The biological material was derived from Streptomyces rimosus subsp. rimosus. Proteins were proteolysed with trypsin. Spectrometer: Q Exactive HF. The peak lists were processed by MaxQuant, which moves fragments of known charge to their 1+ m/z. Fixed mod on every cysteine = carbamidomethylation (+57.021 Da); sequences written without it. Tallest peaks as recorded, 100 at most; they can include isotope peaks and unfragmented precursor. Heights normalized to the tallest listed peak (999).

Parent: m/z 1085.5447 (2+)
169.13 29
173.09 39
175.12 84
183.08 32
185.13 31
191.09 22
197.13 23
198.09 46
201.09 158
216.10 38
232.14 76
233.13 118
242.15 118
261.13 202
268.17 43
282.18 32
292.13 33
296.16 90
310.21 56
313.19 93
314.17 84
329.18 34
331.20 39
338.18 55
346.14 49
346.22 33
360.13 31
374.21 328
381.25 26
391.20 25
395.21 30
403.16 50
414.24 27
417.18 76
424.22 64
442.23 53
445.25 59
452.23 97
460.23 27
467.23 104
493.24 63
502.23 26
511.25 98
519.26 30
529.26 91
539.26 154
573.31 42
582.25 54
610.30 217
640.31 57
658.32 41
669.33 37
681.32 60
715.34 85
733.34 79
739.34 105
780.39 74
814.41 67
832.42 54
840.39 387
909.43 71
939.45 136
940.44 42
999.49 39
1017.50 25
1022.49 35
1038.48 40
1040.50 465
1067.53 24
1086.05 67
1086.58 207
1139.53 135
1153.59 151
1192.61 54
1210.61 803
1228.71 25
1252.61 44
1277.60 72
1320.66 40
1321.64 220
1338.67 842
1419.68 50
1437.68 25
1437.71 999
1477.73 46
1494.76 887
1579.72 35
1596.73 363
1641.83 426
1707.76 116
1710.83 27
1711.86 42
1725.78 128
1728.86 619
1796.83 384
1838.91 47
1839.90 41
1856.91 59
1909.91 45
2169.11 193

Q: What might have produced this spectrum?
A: EALQSFGVQGLTVTEASGYGR
Match probability: 0.99

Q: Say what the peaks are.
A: y15 at 1494.76 | y13 at 1338.67 | y12 at 1210.61 | y17 at 1728.86 | y10 at 1040.50 | y16 at 1641.83 | y8 at 840.39 | y13-NH3 at 1321.64 | y6 at 610.30 | b2 at 201.09 | y5 at 539.26 | y11 at 1153.59 | y9 at 939.45 | internal LQ at 242.15 | y7 at 739.34 | b5-H2O at 511.25 | y4 at 452.23 | internal ALQ at 313.19 | b5 at 529.26 | b3-H2O at 296.16 | b7-H2O at 715.34 | b3 at 314.17 | y1 at 175.12 | y2 at 232.14 | b8-H2O at 814.41 | b4-H2O at 424.22 | y18 at 1856.91 | y12-H2O at 1192.61 | b8 at 832.42 | b4 at 442.23 | y18-H2O at 1838.91 | y15-NH3 at 1477.73 | internal QS-H2O at 198.09 | b6-H2O at 658.32 | y13-H2O at 1320.66 | b10-H2O at 999.49 | a2 at 173.09 | internal QS at 216.10 | y10-H2O at 1022.49 | internal LQS at 329.18 | internal SFG at 292.13 | b2-H2O at 183.08 | internal AL at 185.13 | y3 at 395.21 | b10 at 1017.50 | internal SFGV at 391.20

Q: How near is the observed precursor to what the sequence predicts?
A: The theoretical value, m/z 1085.5424, yields a relative error of +2.1 ppm.

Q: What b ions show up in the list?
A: b2, b3, b4, b5, b8 and b10.

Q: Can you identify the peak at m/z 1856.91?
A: Assignment for m/z 1856.91: y18, i.e. the last 18 residues (QSFGVQGLTVTEASGYGR), charge 1+.

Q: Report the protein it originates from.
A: Nitrogen regulatory protein P-II (glnB, A0ABY3Z2K7), residues 18 to 38.